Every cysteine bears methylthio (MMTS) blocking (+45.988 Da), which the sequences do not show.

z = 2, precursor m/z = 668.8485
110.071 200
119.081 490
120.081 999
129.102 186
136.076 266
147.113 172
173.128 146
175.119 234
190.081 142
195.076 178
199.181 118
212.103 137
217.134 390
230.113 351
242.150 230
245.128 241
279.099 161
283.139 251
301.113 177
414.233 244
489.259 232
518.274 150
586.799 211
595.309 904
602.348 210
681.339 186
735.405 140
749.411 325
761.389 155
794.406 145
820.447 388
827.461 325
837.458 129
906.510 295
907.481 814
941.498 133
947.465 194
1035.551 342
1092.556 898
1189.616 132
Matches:
  FPGQSAFLWQR: 0.99
Modifications: none | Elemental formula: C64H89N17O15 | Monoisotopic mass: 1335.6724 Da | Intensity explained: 58% | Bond coverage: 9 of 10 | Protein: Torsin-1A-interacting protein 2 (Tor1aip2, Q6P752) | Position in protein: 374-384 | Neutral mass: 1335.682 Da
Fragment matches: Imm-F at 120.081, y1 at 175.119, a2 at 217.134, b2 at 245.128, internal PGQ at 283.139, y3 at 489.259, y8²⁺ at 518.274, y10-NH3²⁺ at 586.799, y10²⁺ at 595.309, y4 at 602.348, y5 at 749.411, y6 at 820.447, y7 at 907.481, y8 at 1035.551, y9 at 1092.556, y10 at 1189.616

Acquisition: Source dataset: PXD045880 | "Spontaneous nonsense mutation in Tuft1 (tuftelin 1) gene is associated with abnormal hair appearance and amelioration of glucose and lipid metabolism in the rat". The biological material was derived from Rattus norvegicus. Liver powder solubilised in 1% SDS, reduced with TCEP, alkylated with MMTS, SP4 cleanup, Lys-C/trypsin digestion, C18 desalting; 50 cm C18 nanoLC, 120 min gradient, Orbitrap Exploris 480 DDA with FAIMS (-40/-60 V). Digestion of the proteins employed trypsin. The fragmentation method was HCD, and the measurements were made on Orbitrap Exploris 480.